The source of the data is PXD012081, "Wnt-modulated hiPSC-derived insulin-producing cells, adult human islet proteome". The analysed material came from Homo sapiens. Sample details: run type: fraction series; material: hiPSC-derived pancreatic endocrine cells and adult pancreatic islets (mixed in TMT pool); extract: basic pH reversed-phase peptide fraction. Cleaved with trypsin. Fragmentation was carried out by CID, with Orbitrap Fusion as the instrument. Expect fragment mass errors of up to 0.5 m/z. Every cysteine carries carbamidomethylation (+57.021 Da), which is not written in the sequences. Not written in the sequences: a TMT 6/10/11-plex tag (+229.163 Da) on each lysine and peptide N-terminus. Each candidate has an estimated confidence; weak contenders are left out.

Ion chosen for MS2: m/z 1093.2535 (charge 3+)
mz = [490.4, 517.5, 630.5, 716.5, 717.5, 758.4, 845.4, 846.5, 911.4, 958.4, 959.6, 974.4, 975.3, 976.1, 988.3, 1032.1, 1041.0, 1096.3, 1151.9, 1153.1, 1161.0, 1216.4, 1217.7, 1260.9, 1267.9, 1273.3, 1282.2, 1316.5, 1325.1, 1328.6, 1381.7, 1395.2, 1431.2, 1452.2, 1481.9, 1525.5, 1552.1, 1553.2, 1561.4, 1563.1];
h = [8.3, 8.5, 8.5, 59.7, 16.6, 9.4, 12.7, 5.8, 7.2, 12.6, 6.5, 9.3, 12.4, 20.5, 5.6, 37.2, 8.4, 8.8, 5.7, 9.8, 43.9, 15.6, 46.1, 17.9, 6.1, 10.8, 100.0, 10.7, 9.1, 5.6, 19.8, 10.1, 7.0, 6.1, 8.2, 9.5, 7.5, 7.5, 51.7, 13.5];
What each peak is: 490.4 y2 +NK | 716.5 y4 +PE | 958.4 y6 +LE | 1328.6 y9 +LQE | 988.3 y12++ +CKE | 1153.1 y15++ +LES | 1260.9 y17++ +SE | 1325.1 y18++ +Q | 1381.7 y19++ +L | 1431.2 y20++ +V | 517.5 b3 +STV | 630.5 b4 +L | 758.4 b5 +Q | 974.4 b7 +SE | 1216.4 b9 +LE | 911.4 b12++ +SCK | 975.3 b13++ +E | 1161.0 b16++ +LQE | 1395.2 b20++ | 1452.2 b21++ +N | 845.4 y5 or b6 | 1096.3 y14++ or b15++ | 717.5 y4 isotope
Proposed peptide: STVLQSELESCKELQELEPENK [99%]
Modifications: only the fixed ones
Precursor mass error: +0.6 ppm
Intensity explained: 48%
Cleavages seen: 13 of 21
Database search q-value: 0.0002
Protein match: Geranylgeranyl transferase type-2 subunit alpha (RABGGTA, Q92696)
Location: 361-382
Taxon: Homo sapiens
Precursor neutral mass: 3276.739 Da
Order not fixed by the main ion series: S1-T2, S6-E7, L8-E9, C11-K12, L14-E16, L17-E18, P19-E20